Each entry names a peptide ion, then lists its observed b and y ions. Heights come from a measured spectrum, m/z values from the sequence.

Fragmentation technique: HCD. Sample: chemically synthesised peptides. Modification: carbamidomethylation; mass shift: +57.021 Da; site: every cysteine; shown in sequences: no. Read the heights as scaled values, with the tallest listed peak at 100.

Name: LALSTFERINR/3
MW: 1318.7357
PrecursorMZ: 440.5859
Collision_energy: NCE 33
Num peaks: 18
175.119 10 y(1)
185.128 18 b(2)
279.677 6 y(4)++
289.162 2 y(2)
298.213 1 b(3)
344.198 1 y(5)++
402.246 3 y(3)
417.733 2 y(6)++
468.257 9 y(7)++
511.773 45 y(8)++
558.347 1 y(4)
568.315 100 y(9)++
603.833 81 y(10)++
687.390 1 y(5)
762.403 1 b(7)
834.458 1 y(6)
935.506 1 y(7)
1022.538 1 y(8)

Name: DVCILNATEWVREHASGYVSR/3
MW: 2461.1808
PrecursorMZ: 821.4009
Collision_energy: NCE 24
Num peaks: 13
215.103 13 b(2)
375.133 38 b(3)
488.217 21 b(4)
581.292 10 y(10)++
601.301 8 b(5)
788.387 9 y(13)++
838.911 23 y(14)++
862.415 6 b(14)++
874.429 26 y(15)++
931.451 81 y(16)++
987.993 100 y(17)++
1044.535 50 y(18)++
1124.550 29 y(19)++

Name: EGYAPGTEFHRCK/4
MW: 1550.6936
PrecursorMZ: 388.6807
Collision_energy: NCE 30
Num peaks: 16
147.113 49 y(1)
187.071 16 b(2)
300.655 15 y(4)++
307.143 10 y(2)
350.135 20 b(3)
374.190 31 y(5)++
377.850 27 y(9)+++
421.172 5 b(4)
438.711 16 y(6)++
463.245 27 y(3)
489.235 36 y(7)++
517.745 100 y(8)++
566.272 29 y(9)++
600.303 35 y(4)
747.372 32 y(5)
876.414 5 y(6)

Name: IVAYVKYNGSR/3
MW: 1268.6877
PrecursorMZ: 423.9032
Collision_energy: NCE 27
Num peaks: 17
175.119 5 y(1)
213.160 25 b(2)
217.111 1 y(4)++
284.197 2 b(3)
319.172 3 y(3)
362.690 19 y(6)++
412.225 26 y(7)++
433.215 11 y(4)
493.756 26 y(8)++
504.779 1 b(9)++
529.275 100 y(9)++
548.295 1 b(10)++
578.809 29 y(10)++
596.279 32 y(5)
724.374 30 y(6)
823.442 15 y(7)
986.505 2 y(8)

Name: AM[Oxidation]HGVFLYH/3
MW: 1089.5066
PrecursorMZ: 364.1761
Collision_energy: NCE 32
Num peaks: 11
156.077 100 y(1)
178.573 3 b(3)++
219.080 1 b(2)
319.140 31 y(2)
356.139 3 b(3)
413.160 7 b(4)
432.224 8 y(3)
436.724 1 y(7)++
512.229 6 b(5)
579.293 4 y(4)
735.382 1 y(6)

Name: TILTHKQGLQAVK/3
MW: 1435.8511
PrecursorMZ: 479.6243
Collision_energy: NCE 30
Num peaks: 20
147.113 5 y(1)
159.113 1 y(3)++
215.139 18 b(2)
246.181 2 y(2)
317.218 2 y(3)
328.223 1 b(3)
436.272 3 y(8)++
440.256 1 b(8)++
445.277 1 y(4)
504.801 17 y(9)++
555.325 18 y(10)++
560.827 1 b(10)++
596.346 1 b(11)++
611.867 100 y(11)++
615.382 4 y(6)
645.880 1 b(12)++
668.409 7 y(12)++
743.441 5 y(7)
871.536 4 y(8)
1008.595 1 y(9)

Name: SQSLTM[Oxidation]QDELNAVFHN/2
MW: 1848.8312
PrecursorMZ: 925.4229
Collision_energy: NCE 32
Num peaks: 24
216.098 100 b(2)
270.120 100 y(2)
303.130 64 b(3)
416.214 5 b(4)
417.188 93 y(3)
472.235 3 y(8)++
516.257 38 y(4)
517.262 9 b(5)
587.294 32 y(5)
667.296 8 y(11)++
701.337 39 y(6)
717.820 7 y(12)++
792.356 3 b(7)
814.421 32 y(7)
817.878 3 y(14)++
907.383 14 b(8)
943.463 30 y(8)
1058.490 46 y(9)
1186.549 27 y(10)
1333.584 25 y(11)
1334.589 4 b(12)
1434.632 27 y(12)
1547.716 5 y(13)
1634.748 11 y(14)

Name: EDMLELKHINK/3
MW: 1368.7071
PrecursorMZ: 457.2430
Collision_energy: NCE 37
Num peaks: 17
147.113 49 y(1)
245.077 22 b(2)
256.153 12 y(4)++
261.156 85 y(2)
320.200 9 y(5)++
374.240 44 y(3)
376.117 3 b(3)
376.742 21 y(6)++
441.264 13 y(7)++
489.201 3 b(4)
497.806 30 y(8)++
511.299 100 y(4)
563.326 4 y(9)++
639.394 39 y(5)
752.478 33 y(6)
881.520 22 y(7)
994.604 7 y(8)